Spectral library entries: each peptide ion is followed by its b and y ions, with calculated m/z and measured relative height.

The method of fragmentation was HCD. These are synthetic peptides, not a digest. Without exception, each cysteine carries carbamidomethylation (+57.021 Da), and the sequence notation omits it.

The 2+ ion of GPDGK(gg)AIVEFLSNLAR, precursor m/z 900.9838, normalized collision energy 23
175.119	19	y1
246.156	16	y2
359.240	9	y3
473.283	14	y4
560.315	44	y5
569.268	79	b5
640.305	51	b6
673.399	26	y6
737.922	13	y12^2
753.389	87	b7
766.433	43	y13^2
820.468	48	y7
823.947	15	y14^2
852.457	69	b8
872.473	27	y15^2
949.510	83	y8
981.500	38	b9
1048.579	100	y9
1128.568	24	b10
1161.663	56	y10
1232.700	70	y11
1241.652	30	b11

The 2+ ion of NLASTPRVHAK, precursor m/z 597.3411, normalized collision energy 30
147.113	12	y1
218.150	20	y2
228.134	70	b2
299.171	32	b3
355.209	6	y3
386.203	5	b4
448.259	7	y8^2
483.778	34	y9^2
488.770	12	b9^2
524.288	12	b10^2
540.320	28	y10^2
610.378	1	y5
707.431	37	y6
740.405	4	b7
808.479	19	y7
839.473	6	b8
895.511	77	y8
966.548	100	y9
976.532	18	b9
1047.569	9	b10

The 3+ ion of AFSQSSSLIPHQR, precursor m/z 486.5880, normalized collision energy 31
175.119	7	y1
219.113	16	b2
220.622	2	y3^2
269.148	14	y4^2
303.178	4	y2
306.145	2	b3
325.690	2	y5^2
425.748	1	y7^2
434.203	2	b4
440.236	6	y3
469.264	2	y8^2
512.780	4	y9^2
537.289	100	y4
620.326	3	y11^2
650.373	13	y5
763.457	5	y6
850.489	6	y7
937.521	6	y8
1024.553	13	y9

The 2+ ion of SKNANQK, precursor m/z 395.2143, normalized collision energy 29
147.113	12	y1
216.134	25	b2
275.171	9	y2
330.177	6	b3
351.698	17	y6^2
389.214	16	y3
401.214	4	b4
460.251	21	y4
515.257	2	b5
574.294	100	y5
643.316	3	b6
702.389	2	y6

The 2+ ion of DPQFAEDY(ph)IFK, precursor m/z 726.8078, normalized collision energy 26
147.113	13	y1
213.087	13	b2
294.181	12	y2
341.146	32	b3
407.265	5	y3
483.204	4	y7^2
488.214	33	b4
559.251	19	b5
620.768	17	y9^2
650.295	8	y4
669.294	44	y10^2
688.294	9	b6
765.322	20	y5
803.321	2	b7
894.365	26	y6
965.402	100	y7
1046.350	2	b8
1112.470	80	y8
1159.434	6	b9
1306.503	4	b10

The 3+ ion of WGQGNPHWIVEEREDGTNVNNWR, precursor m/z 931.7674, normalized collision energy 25
175.119	7	y1
372.167	9	b3
543.231	14	b5
680.821	5	y11^2
745.343	32	y12^2
777.343	11	b7
802.395	5	y6
859.398	25	y14^2
859.905	16	b14^2
915.940	27	y15^2
917.419	32	b15^2
960.465	25	y8
963.422	7	b8
1008.980	25	y16^2
1075.492	5	y9
1076.506	9	b9
1077.509	14	y17^2
1103.009	5	b19^2
1126.036	100	y18^2
1175.574	7	b10
1183.057	7	y19^2
1211.568	41	y20^2
1217.052	5	b21^2
1304.108	9	y22^2
1304.617	23	b11
1310.092	5	b22^2

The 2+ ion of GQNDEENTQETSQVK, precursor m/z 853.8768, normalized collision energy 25
147.113	42	y1
186.087	74	b2
246.181	37	y2
300.130	24	b3
374.240	23	y3
415.157	28	b4
461.272	67	y4
544.200	23	b5
562.320	72	y5
646.802	3	y11^2
673.242	25	b6
691.362	71	y6
704.315	1	y12^2
761.337	55	y13^2
787.285	13	b7
819.421	60	y7
825.366	5	y14^2
888.333	16	b8
920.468	68	y8
1016.392	10	b9
1034.511	100	y9
1145.434	12	b10
1163.554	76	y10
1246.482	8	b11
1292.596	43	y11
1333.514	3	b12
1407.623	37	y12
1461.572	6	b13
1521.666	43	y13
1560.641	11	b14

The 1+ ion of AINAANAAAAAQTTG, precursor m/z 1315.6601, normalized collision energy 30
299.171	51	b3
370.208	74	b4
441.246	43	b5
555.289	35	b6
626.326	62	b7
697.363	100	b8
768.400	93	b9
839.437	90	b10
910.474	46	b11

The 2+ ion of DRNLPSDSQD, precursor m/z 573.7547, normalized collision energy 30
134.045	37	y1
262.103	33	y2
349.135	18	y3
399.691	33	b7^2
443.207	43	b8^2
499.262	45	b4
507.236	36	b9^2
648.247	18	y6
683.347	46	b6
798.374	100	b7
885.406	61	b8
1013.465	8	b9